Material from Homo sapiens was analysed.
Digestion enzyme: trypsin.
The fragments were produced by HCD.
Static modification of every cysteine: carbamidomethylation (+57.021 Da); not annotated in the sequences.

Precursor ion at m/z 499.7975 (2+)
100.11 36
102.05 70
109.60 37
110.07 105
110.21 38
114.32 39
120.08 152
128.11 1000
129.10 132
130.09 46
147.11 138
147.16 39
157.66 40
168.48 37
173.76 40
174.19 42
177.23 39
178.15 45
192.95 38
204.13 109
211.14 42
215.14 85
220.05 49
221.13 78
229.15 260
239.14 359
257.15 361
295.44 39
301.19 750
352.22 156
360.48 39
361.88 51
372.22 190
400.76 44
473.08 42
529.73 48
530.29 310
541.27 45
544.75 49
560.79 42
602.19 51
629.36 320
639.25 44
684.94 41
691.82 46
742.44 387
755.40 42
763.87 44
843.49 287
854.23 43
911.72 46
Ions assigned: 128.11 a(1) | 129.10 y(1)-H2O | 130.09 y(1)-NH3 | 147.11 y(1) | 204.13 y(2) | 215.14 TL internal | 229.15 a(2) | 239.14 b(2)-H2O | 257.15 b(2) | 301.19 y(3) | 352.22 b(3)-H2O | 372.22 y(4) | 530.29 y(6) | 629.36 y(7) | 742.44 y(8) | 843.49 y(9)
Assignment: [Acetyl]-ITLVSAAPGK - 0.99
Modifications: acetylation on the N-terminus
Monoisotopic mass: 997.5808 Da
Matched intensity: 74%
Bond coverage: 8 of 9
Source protein: Acyl-coenzyme A thioesterase 13 (ACOT13, Q9NPJ3)
Position in protein: 28-37
Protein's organism: Homo sapiens
Neutral mass: 997.580 Da
Order not shown by the fragments: S5-A6